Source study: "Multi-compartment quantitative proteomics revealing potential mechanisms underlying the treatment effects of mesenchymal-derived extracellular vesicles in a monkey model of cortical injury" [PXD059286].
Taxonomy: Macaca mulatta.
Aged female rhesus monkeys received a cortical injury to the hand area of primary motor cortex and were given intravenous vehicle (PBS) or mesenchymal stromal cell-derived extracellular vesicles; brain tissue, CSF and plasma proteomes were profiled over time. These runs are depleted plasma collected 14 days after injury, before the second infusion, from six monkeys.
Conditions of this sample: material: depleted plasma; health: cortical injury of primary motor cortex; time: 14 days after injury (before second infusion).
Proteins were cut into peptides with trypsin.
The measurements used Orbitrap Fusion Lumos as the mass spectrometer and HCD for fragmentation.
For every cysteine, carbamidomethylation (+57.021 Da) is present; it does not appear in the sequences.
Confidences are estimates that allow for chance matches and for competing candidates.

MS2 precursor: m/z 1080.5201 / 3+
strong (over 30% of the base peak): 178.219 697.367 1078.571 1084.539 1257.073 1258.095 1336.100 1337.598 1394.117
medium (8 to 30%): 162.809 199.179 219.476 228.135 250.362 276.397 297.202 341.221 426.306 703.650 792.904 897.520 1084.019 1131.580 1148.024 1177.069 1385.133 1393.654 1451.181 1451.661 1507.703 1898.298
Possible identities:
1. LLNLDGTCADSYSFVFSRDPNGLPPEAQR: very likely
Mods: only the fixed ones
Formula: C141H215N39O47S
Calculated monoisotopic mass: 3238.5353 Da
Error: +1.0 ppm
Fragment matches:
* 199.179 = a2
* 341.221 = b3
* 697.367 = y6
* 1078.571 = y10
* 1084.019 = y19(2+)
* 1177.069 = y21(2+)
* 1257.073 = y22(2+)
* 1336.100 = y24(2+)
* 1385.133 = y25-NH3(2+)
* 1393.654 = y25(2+)